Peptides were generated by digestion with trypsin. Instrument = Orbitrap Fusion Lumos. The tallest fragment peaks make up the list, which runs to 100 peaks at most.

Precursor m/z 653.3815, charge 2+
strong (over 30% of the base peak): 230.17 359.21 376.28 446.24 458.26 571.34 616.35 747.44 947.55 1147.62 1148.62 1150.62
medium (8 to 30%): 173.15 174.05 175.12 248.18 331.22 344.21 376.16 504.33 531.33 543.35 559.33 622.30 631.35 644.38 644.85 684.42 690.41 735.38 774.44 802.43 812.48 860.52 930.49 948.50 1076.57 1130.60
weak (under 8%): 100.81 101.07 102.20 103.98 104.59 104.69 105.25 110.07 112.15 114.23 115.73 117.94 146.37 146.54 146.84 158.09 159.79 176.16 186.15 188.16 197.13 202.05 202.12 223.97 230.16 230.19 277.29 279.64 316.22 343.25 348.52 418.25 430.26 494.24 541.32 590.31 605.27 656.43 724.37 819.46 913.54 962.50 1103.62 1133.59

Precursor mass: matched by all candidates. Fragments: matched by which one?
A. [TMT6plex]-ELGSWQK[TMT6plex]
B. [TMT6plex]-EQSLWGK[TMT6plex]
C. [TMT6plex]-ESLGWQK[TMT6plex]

Answer C: [TMT6plex]-ESLGWQK[TMT6plex]. In terms of matched b and y ions, the counts are 8 for A, 4 for B and 12 for C.

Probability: 0.99
Assignments:
* 101.07 = imm. Q
* 230.17 = tag ion
* 331.22 = a1
* 359.21 = b1
* 376.28 = y1
* 418.25 = a2
* 446.24 = b2
* 504.33 = y2
* 531.33 = a3
* 541.32 = b3-H2O
* 559.33 = b3
* 616.35 = b4
* 644.38 = p-H2O^2+
* 690.41 = y3
* 747.44 = y4
* 774.44 = a5
* 802.43 = b5
* 860.52 = y5
* 930.49 = b6
* 947.55 = y6